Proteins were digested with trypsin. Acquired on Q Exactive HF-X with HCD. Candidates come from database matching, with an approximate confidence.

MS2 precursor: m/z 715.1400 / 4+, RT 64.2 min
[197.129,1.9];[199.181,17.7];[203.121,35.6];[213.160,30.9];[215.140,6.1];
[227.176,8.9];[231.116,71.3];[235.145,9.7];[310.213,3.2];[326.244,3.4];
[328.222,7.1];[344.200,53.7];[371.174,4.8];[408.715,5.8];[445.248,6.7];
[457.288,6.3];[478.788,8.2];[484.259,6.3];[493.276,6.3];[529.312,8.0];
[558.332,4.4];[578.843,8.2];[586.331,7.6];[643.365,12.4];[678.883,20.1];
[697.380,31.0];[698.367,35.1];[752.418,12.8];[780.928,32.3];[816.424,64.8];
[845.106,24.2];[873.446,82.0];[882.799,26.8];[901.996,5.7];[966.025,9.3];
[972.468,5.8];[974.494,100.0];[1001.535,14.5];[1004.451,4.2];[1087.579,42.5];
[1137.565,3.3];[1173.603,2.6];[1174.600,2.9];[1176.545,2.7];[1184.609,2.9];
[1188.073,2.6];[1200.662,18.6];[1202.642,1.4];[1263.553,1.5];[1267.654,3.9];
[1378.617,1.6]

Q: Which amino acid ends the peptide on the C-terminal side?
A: Arginine [R].

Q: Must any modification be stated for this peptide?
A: No, none to report.

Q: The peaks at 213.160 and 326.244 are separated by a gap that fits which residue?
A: A residue mass of 113.084, that of leucine or isoleucine (L/I), matches the observed gap of 113.084.

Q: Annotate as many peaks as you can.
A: 213.16: b2+, 326.24: b3+, 478.79: y9++, 529.31: y10++, 578.84: y11++, 643.37: y12++, 678.88: y13++, 752.42: y14++, 780.93: y15++, 966.03: y18++, 1001.54: y19++, 1184.61: b11+

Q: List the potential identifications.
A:
1. VLIGESEKAEQLGFAEVTPVTGASLRR | very high, 99%
Probably mixed in: MVIITGPPEAQFK (2+, m/z 715.89): 231.12: b2+, 344.20: b3+, 457.29: b4+, 493.28: y4+, 558.33: b5+, 816.42: y7+, 873.45: y8+, 974.49: y9+, 1087.58: y10+, 1200.66: y11+